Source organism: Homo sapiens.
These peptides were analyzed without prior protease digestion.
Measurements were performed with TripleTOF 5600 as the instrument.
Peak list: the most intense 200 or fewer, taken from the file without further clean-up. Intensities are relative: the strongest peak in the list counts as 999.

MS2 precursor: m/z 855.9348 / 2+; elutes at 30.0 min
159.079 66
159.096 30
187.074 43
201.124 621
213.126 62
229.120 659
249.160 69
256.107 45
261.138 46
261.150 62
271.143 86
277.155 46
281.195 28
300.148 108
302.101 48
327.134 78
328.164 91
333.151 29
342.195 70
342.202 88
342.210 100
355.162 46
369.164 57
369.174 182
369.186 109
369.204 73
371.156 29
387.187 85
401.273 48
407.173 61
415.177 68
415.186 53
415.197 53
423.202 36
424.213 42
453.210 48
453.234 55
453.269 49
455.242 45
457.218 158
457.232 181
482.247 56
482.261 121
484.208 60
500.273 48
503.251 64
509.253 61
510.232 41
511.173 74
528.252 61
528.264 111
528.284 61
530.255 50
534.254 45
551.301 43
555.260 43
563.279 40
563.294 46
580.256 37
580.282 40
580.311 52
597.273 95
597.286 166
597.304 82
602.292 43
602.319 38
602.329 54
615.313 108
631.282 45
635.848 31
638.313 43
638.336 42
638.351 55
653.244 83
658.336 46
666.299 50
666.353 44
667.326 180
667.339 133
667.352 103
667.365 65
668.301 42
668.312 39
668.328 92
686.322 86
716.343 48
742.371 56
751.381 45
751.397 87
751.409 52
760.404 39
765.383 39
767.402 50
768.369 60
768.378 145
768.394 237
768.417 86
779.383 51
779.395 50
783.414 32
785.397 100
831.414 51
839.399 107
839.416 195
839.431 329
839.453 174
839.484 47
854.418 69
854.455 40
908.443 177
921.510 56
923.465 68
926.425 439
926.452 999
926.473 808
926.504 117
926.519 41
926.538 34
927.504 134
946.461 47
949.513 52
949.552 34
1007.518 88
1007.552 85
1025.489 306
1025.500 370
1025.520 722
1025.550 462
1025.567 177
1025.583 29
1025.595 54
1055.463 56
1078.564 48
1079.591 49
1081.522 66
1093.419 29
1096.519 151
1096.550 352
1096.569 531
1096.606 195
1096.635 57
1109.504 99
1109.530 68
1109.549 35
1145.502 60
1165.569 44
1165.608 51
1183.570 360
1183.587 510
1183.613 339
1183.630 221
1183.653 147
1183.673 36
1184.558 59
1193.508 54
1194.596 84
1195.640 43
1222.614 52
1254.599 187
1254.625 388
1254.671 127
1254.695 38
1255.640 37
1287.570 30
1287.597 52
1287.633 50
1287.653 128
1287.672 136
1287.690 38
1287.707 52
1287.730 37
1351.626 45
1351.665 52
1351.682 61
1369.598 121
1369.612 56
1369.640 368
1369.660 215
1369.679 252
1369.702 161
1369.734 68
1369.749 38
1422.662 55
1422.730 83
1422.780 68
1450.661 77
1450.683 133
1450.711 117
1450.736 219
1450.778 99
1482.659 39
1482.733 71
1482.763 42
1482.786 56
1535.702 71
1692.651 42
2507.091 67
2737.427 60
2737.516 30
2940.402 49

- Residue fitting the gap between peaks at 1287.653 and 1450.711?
  Delta = 163.058; match: tyrosine (Y) (residue mass 163.063).

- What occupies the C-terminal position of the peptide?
  Glutamate, E.

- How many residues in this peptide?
  16 residues long.

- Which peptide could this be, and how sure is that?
  DLLDASAVSATSRYIE (99%)

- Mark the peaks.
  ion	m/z
y3	424.21
y4	580.31
y5	667.34
y6	768.39
y7	839.43
y8	926.45
y9	1025.52
y10	1096.57
y11	1183.59
y12	1254.63
y13	1369.66
y14	1482.73
b2	229.12
b3	342.20
b4	457.23
b5	528.26
b7	686.32
b8	785.40
b13	1287.65
b14	1450.71
y4-NH3	563.28
y8-H2O	908.44
y9-H2O	1007.52
y10-H2O	1078.56
y11-H2O	1165.57
y13-H2O	1351.63
b6-H2O	597.29
b7-H2O	668.31
b8-H2O	767.40
a2	201.12
a5	500.27
a7	658.34
internal-LDAS	387.19

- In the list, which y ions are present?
  y3, y4, y5, y6, y7, y8, y9, y10, y11, y12, y13 and y14.

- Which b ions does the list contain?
  b2, b3, b4, b5, b7, b8, b13 and b14.

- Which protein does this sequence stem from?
  Syntaxin-10 (STX10, O60499), residues 135 to 150.